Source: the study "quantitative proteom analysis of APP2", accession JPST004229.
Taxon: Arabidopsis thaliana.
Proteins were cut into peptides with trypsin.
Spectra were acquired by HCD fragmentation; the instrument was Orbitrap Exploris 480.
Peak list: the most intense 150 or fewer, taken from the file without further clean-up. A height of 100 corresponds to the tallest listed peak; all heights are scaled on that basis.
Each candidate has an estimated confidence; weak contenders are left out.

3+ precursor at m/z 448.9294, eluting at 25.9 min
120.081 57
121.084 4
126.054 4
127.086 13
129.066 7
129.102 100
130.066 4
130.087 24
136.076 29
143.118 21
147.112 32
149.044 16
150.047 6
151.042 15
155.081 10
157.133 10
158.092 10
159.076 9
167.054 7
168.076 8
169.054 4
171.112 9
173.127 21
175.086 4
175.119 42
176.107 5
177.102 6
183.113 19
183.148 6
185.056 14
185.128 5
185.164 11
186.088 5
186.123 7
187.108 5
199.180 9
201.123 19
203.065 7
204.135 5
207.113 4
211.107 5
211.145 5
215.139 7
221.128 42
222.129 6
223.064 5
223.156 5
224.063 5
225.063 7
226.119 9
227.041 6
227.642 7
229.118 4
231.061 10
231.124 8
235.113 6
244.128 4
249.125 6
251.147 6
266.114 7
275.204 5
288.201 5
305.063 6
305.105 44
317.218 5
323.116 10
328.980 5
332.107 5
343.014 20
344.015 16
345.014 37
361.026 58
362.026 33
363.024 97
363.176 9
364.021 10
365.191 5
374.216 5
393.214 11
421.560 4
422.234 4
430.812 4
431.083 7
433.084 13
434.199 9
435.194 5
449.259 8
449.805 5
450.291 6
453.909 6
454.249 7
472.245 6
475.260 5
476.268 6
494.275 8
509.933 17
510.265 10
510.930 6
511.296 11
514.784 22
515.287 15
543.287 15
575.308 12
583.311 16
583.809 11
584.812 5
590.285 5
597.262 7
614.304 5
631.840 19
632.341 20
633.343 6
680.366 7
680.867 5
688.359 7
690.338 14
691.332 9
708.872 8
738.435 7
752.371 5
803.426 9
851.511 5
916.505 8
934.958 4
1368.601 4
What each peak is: y1 +K = 147.112 | y3 +GI = 317.218 | y4++ +H = 227.642 | y5 +G = 511.296 | y7 +NL = 738.435 | y8 +L = 851.511 | b2 +DK = 244.128 | b4 +HI = 494.275 | b9++ = 514.784 | b10++ +G = 543.287 | y1-H2O = 129.102 | y1-NH3 = 130.087 | b2-H2O = 226.119 | b3-H2O = 363.176 | b4-H2O = 476.268 | b9++ isotope = 515.287
Best candidate: DKHILNLGHGIK
Chance of being right: 90%
Modifications: none
Elemental formula: C60H101N19O16
Calculated mass: 1343.7674 Da
Precursor error: -0.7 ppm
Backbone bonds with an ion: 8 of 11
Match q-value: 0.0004